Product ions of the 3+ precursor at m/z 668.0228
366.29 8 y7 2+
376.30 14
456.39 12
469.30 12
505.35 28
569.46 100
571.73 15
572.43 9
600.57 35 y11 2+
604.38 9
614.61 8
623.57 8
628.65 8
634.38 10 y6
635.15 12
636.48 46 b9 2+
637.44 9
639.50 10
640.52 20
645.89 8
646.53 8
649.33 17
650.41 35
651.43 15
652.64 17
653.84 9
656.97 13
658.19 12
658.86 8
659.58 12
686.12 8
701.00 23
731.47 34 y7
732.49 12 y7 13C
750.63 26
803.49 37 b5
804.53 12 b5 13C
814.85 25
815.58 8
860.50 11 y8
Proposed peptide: [TMT6plex]-M[Oxidation]VPTEPELEPIFAAGR 0.70
Observed mass: 2001.047 Da

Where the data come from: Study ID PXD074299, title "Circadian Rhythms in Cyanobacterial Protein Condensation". The sample derives from Synechococcus elongatus PCC 7942 = FACHB-805. The study asks how the circadian clock controls glycogen metabolism in the cyanobacterium Synechococcus elongatus PCC 7942, focusing on rhythmic condensation of glycogen synthase GlgA. Cells collected at dawn and dusk were separated into insoluble pellet and soluble supernatant fractions, and their proteomes were compared by TMT-labelled quantitative proteomics. Conditions of this sample: strain: PCC 7942; time: dawn; extract: insoluble pellet fraction. The peptides come from proteins digested with trypsin. Which instrument and fragmentation? Orbitrap Fusion Lumos and CID. Fragments were measured at unit resolution, so match them within 0.5 m/z.